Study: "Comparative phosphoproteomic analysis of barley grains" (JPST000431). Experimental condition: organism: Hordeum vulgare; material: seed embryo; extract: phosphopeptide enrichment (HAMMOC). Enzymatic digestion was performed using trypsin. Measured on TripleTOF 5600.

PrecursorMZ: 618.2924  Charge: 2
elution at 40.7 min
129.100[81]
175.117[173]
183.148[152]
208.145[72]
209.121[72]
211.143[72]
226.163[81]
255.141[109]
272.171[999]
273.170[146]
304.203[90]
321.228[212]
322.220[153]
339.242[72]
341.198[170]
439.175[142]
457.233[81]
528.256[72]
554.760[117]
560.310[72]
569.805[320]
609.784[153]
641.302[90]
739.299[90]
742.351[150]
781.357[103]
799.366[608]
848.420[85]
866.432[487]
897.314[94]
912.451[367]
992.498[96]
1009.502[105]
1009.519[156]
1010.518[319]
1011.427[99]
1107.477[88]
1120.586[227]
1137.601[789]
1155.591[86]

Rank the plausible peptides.
- KPLGTNADS(ph)PR (high, 99%)

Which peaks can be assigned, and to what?
175.117 [y1+], 183.148 [internal PL-CO], 208.145 [b2-H2O+], 211.143 [internal PL], 255.141 [y2-NH3+], 272.171 [y2+], 321.228 [b3-H2O+], 339.242 [b3+], 341.198 [y3-H3PO4+], 439.175 [y3+], 609.784 [parent-NH3++], 641.302 [y6-H3PO4+], 742.351 [y7-H3PO4+], 799.366 [y8-H3PO4+], 866.432 [b9-H3PO4+], 912.451 [y9-H3PO4+], 1009.502 [y10-H3PO4+], 1107.477 [y10+]

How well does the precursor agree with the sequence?
The computed m/z is 618.2926; the error is therefore -0.4 ppm.